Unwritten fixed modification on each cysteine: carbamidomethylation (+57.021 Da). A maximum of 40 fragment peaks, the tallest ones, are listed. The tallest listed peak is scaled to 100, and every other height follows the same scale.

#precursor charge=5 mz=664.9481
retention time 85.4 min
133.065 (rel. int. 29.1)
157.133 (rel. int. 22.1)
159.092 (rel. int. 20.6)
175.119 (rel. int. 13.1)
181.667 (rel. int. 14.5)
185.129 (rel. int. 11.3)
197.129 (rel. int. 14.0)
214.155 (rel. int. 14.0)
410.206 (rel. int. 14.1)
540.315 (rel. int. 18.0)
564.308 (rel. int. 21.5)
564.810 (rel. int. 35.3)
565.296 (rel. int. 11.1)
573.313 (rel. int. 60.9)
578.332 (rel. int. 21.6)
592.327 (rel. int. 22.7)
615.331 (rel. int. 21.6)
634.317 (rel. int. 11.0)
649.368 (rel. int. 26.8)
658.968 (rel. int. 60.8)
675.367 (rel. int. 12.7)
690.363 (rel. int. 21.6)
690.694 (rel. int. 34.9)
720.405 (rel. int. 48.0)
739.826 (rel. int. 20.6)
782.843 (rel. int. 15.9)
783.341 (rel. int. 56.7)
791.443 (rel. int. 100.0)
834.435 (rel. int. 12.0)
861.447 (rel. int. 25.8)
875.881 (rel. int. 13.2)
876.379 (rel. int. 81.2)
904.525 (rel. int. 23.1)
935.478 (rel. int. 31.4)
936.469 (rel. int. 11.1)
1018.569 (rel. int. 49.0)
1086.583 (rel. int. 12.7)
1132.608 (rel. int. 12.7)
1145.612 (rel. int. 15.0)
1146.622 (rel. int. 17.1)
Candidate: KQGPGEVTAGDIVPPAGVTVHNPGMHIATLNDK
Certainty: low
Interpreted peaks: 675.367 = b14^2 | 690.363 = y20^3 | 690.694 = y20^3 iso1 | 1132.608 = y22-NH3^2
Likely co-fragmented peptide: ALQNLAAAGFAGVK, 2+, precursor 665.88. Ions: 185.129 = b2 | 540.315 = b5 | 578.332 = y6 | 649.368 = y7 | 720.405 = y8 | 791.443 = y9 | 904.525 = y10 | 1018.569 = y11 | 1146.622 = y12

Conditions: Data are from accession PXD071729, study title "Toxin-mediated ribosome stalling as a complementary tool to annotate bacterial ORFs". Sampled organism(s): Mycobacterium tuberculosis H37Rv. Peptides were produced with trypsin as the protease. The mass spectrometer used for acquisition was Orbitrap Eclipse.